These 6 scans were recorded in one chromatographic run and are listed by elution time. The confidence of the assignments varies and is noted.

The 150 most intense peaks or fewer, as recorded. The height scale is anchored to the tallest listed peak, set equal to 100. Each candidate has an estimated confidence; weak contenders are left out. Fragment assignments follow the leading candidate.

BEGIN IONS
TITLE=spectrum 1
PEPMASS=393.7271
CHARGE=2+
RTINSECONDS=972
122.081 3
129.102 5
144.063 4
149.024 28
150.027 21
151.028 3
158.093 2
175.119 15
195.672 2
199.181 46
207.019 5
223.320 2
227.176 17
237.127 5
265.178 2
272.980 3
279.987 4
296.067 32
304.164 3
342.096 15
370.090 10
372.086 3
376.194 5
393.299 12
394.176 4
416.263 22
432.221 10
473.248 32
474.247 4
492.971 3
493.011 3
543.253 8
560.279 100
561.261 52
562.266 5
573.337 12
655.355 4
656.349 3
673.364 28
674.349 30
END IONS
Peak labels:
* 158.093 = y1-17
* 175.119 = y1
* 199.181 = a2
* 227.176 = b2
* 237.127 = y4^2
* 376.194 = y3
* 473.248 = y4
* 474.247 = y4 13C
* 543.253 = y5-17
* 560.279 = y5
* 655.355 = y6-18
* 673.364 = y6
Match: ILSPSNR (highly likely, 90%)
Precursor mass error: +0.1 ppm | Share of listed intensity explained: 47%

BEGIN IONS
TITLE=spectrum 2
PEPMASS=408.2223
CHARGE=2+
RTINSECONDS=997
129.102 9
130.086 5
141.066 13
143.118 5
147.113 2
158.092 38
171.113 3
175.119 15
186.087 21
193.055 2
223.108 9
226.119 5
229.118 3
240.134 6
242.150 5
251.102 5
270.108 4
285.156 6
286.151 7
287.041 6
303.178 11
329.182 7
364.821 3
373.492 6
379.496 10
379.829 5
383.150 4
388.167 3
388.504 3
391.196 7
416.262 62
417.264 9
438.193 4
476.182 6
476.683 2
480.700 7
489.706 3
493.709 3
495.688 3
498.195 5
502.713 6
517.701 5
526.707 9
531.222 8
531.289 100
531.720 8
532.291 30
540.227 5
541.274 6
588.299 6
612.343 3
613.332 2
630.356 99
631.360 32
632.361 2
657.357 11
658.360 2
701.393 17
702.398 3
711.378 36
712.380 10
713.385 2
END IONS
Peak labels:
* 143.118 = internal-AV-28
* 158.092 = a2
* 171.113 = internal-AV
* 175.119 = y1
* 186.087 = b2
* 229.118 = internal-DL
* 242.150 = internal-LQ
* 285.156 = b3
* 286.151 = y2-17
* 303.178 = y2
* 416.262 = y3
* 417.264 = y3 13C
* 531.289 = y4
* 532.291 = y4 13C
* 612.343 = y5-18
* 613.332 = y5-17
* 630.356 = y5
* 631.360 = y5 13C
* 632.361 = y5 13C2
* 701.393 = y6
* 702.398 = y6 13C
Match: NAVDLQR (almost certain, 98%)
Precursor mass error: +0.4 ppm | Share of listed intensity explained: 64%

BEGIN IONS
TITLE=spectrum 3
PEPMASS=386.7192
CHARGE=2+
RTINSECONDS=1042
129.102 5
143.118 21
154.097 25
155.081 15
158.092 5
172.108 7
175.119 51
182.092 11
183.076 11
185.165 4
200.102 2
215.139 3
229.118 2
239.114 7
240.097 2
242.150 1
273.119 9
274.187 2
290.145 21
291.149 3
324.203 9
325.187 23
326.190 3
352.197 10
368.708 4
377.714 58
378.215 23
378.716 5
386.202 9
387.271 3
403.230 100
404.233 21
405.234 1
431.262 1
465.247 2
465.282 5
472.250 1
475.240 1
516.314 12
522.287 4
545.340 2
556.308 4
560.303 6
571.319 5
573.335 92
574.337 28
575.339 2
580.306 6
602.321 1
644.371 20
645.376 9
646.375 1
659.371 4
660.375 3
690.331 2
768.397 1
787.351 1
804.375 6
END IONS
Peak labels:
* 158.092 = y1-17
* 172.108 = a2
* 175.119 = y1
* 182.092 = b2-18
* 183.076 = b2-17
* 200.102 = b2
* 229.118 = internal-ID
* 239.114 = b3-18
* 240.097 = b3-17
* 242.150 = internal-AGI
* 273.119 = y2-17
* 290.145 = y2
* 291.149 = y2 13C
* 352.197 = b4-18
* 377.714 = precursor-18^2
* 378.215 = precursor-18^2 13C
* 378.716 = precursor-18^2 13C2
* 403.230 = y3
* 404.233 = y3 13C
* 405.234 = y3 13C2
* 465.282 = b5-18
* 516.314 = y4
* 556.308 = y5-17
* 573.335 = y5
* 574.337 = y5 13C
* 575.339 = y5 13C2
* 580.306 = b6-18
* 644.371 = y6
* 645.376 = y6 13C
* 646.375 = y6 13C2
Match: QAGIIDR (almost certain, 98%)
Precursor mass error: -0.1 ppm | Share of listed intensity explained: 76%

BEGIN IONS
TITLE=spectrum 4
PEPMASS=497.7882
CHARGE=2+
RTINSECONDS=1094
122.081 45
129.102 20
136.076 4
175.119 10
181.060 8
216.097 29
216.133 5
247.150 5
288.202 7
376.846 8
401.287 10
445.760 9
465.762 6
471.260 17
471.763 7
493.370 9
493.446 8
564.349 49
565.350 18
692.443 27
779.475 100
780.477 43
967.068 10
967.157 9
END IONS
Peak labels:
* 136.076 = imm Y
* 175.119 = y1
* 216.097 = b2
* 216.133 = internal-SK
* 288.202 = y2
* 401.287 = y3
* 445.760 = y7-17^2
* 564.349 = y4
* 565.350 = y4 13C
* 692.443 = y5
* 779.475 = y6
* 780.477 = y6 13C
Match: SQSKYILR (almost certain, 99%)
Precursor mass error: +1.1 ppm | Share of listed intensity explained: 67%

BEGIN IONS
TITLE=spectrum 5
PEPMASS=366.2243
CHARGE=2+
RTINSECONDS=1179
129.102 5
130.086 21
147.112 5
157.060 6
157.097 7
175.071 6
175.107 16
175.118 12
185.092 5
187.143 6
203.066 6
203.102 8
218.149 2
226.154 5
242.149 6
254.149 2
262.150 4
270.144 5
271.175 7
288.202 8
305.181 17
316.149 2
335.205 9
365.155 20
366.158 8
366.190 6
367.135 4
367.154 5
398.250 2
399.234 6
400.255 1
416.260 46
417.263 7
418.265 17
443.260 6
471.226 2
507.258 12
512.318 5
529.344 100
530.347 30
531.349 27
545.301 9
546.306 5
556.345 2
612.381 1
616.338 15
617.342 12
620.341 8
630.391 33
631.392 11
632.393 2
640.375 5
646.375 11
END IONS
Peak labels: none made
Match: unknown

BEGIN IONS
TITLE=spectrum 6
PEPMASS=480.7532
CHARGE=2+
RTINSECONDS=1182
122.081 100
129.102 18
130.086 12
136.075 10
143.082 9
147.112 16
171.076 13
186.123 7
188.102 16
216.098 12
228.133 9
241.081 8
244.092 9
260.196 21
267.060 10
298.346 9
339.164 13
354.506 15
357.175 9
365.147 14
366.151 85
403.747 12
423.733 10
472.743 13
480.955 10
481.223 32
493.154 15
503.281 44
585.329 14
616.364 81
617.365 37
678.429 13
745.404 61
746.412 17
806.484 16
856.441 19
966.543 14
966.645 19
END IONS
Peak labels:
* 129.102 = y1-18
* 130.086 = y1-17
* 147.112 = y1
* 188.102 = a2
* 216.098 = b2
* 260.196 = y2
* 339.164 = internal-ELN-18
* 357.175 = internal-ELN
* 423.733 = y7^2
* 503.281 = y4
* 616.364 = y5
* 617.365 = y5 13C
* 745.404 = y6
* 746.412 = y6 13C
Match: NTELNELK (almost certain, 98%)
Precursor mass error: -0.5 ppm | Share of listed intensity explained: 44%

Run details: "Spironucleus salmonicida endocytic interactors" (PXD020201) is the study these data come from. The sample is from Spironucleus salmonicida. The study looks at the endocytic system of Giardia lamblia and related metamonads, including clathrin heavy chain (CHC) and light chain across lineages. For Spironucleus salmonicida, HA-tagged CHC interactors were identified by native (non-cross-linked) co-immunoprecipitation, with co-IPs from non-transgenic wild-type parasites as controls. Sample conditions: extract: native anti-HA co-immunoprecipitation eluate. Enzyme used for proteolysis: trypsin. Instrument for these spectra: Orbitrap Fusion Lumos.